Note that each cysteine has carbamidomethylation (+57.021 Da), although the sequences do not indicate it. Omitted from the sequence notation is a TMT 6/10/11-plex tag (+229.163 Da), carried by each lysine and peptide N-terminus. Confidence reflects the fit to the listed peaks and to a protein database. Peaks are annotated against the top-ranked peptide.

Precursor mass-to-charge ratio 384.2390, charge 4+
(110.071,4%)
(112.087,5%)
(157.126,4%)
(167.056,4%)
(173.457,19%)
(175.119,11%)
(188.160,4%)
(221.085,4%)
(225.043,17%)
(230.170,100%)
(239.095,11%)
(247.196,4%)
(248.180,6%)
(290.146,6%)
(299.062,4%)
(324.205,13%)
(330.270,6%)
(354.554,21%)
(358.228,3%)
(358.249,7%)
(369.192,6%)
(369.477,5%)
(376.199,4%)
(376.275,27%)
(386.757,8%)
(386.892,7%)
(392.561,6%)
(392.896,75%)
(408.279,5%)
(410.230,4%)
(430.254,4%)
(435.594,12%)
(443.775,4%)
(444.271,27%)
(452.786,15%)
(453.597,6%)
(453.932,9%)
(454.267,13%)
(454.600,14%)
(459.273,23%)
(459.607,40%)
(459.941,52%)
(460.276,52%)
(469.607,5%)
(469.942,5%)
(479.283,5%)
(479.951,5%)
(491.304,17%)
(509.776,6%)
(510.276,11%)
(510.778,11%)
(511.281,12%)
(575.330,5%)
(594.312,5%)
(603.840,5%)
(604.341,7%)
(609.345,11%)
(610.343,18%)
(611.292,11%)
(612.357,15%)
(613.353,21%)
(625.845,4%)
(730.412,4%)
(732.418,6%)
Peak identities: 230.170 cleaved tag, 376.275 y1+, 444.271 b4++, 491.304 y2+, 324.205 y3++, 386.757 b3++, 358.249 b2++, 386.892 b6+++, 112.087 immonium R-NH3, 410.230 y5++, 358.228 b1+
Call: QKGDRDK [90%]
Modifications: only the fixed ones | Calculated mass: 1532.9243 Da | Matched intensity: 25% | Bonds covered: 6 of 6 | Taxon: Homo sapiens | Measured neutral mass: 1532.927 Da | Order not fixed by the main ion series: none

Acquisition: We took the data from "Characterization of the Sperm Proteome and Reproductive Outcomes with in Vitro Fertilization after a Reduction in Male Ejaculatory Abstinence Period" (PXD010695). Sample origin: Homo sapiens. Digestion of the proteins employed trypsin. MS instrument: Orbitrap Fusion | fragmentation: HCD.